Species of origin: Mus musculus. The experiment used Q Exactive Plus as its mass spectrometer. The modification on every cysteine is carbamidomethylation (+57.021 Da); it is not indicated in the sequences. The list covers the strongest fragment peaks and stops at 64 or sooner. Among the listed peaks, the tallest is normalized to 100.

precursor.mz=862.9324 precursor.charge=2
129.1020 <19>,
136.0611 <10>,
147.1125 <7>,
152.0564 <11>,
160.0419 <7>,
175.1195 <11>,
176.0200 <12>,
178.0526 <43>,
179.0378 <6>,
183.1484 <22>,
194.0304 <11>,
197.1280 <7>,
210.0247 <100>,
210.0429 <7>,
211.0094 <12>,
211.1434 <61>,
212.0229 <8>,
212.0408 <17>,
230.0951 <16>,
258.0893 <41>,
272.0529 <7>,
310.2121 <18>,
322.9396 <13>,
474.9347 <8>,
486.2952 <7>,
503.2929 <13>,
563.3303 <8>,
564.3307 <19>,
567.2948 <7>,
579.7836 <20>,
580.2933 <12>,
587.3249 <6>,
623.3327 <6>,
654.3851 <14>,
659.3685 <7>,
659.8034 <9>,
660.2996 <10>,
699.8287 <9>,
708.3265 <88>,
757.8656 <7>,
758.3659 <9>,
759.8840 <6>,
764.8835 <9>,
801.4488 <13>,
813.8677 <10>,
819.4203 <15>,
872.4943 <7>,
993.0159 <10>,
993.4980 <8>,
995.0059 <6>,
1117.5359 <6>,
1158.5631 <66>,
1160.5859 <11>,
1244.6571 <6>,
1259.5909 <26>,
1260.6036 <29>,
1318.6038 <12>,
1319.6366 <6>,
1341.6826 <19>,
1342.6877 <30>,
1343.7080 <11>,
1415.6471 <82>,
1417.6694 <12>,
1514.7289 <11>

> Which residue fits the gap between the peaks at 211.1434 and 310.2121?
A residue mass of 99.0684, that of valine (V), matches the observed gap of 99.0687.

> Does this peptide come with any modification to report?
Nope.

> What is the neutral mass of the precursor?
With 1.00728 as the proton mass, (m/z − 1.00728) × 2 = 1723.850 Da.

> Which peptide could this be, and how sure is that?
LPVPCPNQCGVGTVAR 0.99

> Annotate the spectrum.
y1 (175.1195); a2 (183.1484); internal-PV (197.1280); b2 (211.1434); internal-PC-CO (230.0951); internal-PC (258.0893); b3 (310.2121); y5 (503.2929); b5 (567.2948); y11++ (579.7836); y11++ M+1 (580.2933); y7 (659.3685); y12++ (659.8034); y12++ M+1 (660.2996); y13-NH3++ (699.8287); y13++ (708.3265); y14++ (757.8656); y14++ M+1 (758.3659); y8 (819.4203); y11 (1158.5631); y12 (1318.6038); y13 (1415.6471); y14 (1514.7289)

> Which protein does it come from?
TNF receptor-associated factor 4 (Traf4, Q61382), residues 217 to 232.

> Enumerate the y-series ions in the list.
y1, y5, y7, y8, y11, y12, y13 and y14.

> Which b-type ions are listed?
b2, b3 and b5.